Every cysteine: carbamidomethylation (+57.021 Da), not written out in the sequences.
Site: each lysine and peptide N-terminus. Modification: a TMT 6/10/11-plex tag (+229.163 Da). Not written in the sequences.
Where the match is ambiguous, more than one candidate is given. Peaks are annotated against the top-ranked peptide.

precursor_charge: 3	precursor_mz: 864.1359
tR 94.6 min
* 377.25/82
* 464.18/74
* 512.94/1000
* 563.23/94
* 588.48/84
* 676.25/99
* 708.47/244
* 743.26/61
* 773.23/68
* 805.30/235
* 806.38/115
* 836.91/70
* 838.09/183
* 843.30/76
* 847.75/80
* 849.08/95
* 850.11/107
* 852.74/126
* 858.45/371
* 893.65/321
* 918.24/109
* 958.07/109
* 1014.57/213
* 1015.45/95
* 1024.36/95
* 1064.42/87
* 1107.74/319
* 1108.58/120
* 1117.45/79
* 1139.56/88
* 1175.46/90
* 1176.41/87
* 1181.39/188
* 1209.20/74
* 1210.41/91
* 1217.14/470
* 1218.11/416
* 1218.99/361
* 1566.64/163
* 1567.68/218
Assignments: y6 (1024.36), y6^2 (512.94), y7 (1139.56), y9^2 (708.47), y10^2 (773.23), y11^2 (836.91), y12^2 (893.65), y13^2 (958.07), y14^2 (1014.57), y15^2 (1064.42), b2 (464.18), b3 (563.23), b4 (676.25), b5 (805.30), b8 (1175.46), b8^2 (588.48), b11 (1566.64), y4-NH3 (743.26), y16^2 or b16^2 (1107.74), b5 13C (806.38)
Candidate: FSVLELQEYLDTYNNRK (99%)
Modified residues: only the fixed ones | Theoretical neutral mass: 2589.3844 Da | Precursor error: +0.5 ppm | Bond coverage: 9 of 16 | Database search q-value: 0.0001 | Measured neutral mass: 2589.386 Da | Order not fixed by the main ion series: F1-S2, Y9-L10, T12-K17

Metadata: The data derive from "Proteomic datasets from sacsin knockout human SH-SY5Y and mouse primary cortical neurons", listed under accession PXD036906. The biological material was derived from Mus musculus. Proteins were proteolysed with trypsin. Fragmentation by CID. Fragment m/z values are accurate only to about 0.5.